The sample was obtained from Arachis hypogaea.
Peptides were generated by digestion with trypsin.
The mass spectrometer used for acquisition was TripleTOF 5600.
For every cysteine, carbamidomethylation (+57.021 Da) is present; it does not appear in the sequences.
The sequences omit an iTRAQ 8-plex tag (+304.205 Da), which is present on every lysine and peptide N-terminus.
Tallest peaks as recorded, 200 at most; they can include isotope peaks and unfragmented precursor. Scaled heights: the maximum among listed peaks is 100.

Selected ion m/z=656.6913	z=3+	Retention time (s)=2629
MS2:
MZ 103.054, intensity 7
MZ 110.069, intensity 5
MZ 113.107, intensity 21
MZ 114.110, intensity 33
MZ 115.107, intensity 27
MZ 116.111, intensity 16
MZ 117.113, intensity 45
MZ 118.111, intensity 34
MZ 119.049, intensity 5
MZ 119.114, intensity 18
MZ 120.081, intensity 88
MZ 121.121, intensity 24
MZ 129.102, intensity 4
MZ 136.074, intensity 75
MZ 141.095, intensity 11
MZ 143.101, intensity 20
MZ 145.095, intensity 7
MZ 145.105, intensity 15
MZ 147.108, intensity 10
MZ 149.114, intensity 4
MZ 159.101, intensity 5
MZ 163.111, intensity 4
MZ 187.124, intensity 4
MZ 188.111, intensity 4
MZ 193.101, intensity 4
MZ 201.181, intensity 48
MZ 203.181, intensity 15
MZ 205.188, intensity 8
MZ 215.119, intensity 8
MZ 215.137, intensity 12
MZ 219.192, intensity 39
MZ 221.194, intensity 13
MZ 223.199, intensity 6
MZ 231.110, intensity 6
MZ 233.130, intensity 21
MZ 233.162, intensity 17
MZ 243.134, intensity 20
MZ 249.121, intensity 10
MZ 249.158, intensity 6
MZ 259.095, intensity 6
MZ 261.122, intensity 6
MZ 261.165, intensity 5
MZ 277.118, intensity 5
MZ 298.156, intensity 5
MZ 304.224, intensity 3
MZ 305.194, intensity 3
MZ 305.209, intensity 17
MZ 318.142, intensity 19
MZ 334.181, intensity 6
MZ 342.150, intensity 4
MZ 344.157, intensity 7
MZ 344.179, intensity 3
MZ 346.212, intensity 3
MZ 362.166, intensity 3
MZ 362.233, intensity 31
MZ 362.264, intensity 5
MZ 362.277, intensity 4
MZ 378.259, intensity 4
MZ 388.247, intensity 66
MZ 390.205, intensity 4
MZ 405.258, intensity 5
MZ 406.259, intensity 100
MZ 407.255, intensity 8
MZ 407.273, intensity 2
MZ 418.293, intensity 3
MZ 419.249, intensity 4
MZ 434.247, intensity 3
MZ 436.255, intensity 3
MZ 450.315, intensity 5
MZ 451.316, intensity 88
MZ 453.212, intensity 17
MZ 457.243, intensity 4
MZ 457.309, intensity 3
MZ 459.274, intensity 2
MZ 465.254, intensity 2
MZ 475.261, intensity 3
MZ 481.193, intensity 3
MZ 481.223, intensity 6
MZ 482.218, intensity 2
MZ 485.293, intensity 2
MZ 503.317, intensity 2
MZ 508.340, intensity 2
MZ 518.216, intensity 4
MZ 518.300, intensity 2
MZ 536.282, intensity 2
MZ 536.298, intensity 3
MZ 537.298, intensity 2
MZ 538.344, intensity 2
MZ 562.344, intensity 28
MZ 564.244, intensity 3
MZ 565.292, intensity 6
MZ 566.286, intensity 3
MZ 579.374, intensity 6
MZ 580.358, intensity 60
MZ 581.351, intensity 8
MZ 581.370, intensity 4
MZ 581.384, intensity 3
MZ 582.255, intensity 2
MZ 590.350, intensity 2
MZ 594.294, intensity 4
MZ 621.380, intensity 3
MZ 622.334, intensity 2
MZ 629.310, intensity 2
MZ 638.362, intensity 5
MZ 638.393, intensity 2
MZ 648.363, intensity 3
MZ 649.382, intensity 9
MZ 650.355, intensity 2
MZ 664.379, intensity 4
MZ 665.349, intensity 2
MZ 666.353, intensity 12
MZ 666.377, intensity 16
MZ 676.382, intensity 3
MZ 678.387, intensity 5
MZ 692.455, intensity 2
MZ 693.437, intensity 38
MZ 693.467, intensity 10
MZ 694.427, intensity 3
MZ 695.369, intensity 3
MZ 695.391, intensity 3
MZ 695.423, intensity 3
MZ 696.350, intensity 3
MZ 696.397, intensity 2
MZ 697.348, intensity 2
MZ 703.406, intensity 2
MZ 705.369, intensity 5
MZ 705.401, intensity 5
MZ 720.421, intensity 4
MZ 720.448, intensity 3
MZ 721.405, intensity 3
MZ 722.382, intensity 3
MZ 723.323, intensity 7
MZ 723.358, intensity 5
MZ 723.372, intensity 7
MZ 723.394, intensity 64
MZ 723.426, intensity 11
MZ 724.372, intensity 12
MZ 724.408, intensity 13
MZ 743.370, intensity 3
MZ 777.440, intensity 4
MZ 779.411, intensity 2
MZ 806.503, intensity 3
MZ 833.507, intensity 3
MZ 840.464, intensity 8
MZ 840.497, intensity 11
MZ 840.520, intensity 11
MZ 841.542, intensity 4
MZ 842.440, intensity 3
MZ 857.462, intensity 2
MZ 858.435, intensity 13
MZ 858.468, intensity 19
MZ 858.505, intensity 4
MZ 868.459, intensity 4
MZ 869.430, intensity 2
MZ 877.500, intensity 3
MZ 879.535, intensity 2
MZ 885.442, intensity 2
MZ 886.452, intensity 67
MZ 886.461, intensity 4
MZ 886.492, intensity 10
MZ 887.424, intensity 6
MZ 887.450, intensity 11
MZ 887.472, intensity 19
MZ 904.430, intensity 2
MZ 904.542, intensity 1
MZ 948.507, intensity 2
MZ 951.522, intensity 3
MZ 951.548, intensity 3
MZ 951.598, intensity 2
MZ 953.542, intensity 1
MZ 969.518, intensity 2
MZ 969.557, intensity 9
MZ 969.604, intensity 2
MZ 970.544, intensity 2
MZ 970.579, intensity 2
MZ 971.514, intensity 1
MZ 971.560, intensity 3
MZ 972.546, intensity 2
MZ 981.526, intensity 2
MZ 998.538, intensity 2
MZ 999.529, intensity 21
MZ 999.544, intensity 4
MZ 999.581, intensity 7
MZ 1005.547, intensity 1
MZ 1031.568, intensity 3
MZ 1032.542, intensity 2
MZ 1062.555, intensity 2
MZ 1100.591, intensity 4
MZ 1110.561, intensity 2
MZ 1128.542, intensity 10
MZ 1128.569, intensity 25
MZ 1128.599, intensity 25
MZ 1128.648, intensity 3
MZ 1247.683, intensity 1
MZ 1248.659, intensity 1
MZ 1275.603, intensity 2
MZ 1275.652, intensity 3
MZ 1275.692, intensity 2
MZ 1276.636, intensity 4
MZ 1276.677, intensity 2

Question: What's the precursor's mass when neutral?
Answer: (m/z − 1.00728) × 3 = 1967.052 Da.

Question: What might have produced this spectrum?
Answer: TPYGYLEFLEK 99%

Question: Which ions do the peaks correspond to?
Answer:
451.32,y1
580.36,y2
693.44,y3
840.52,y4
969.56,y5
406.26,b1
503.32,b2
666.38,b3
723.39,b4
886.46,b5
999.54,b6
1128.60,b7
1275.65,b8
562.34,y2-H2O
951.55,y5-H2O
485.29,b2-H2O
648.36,b3-H2O
705.40,b4-H2O
868.46,b5-H2O
981.53,b6-H2O
1110.56,b7-H2O
378.26,a1
638.39,a3
858.47,a5
1100.59,a7
318.14,int. PYG
390.21,int. LEF
594.29,int. PYGYL
136.07,imm Y
113.11,reporter ion
114.11,reporter ion
115.11,reporter ion
116.11,reporter ion
117.11,reporter ion
118.11,reporter ion
119.11,reporter ion
121.12,reporter ion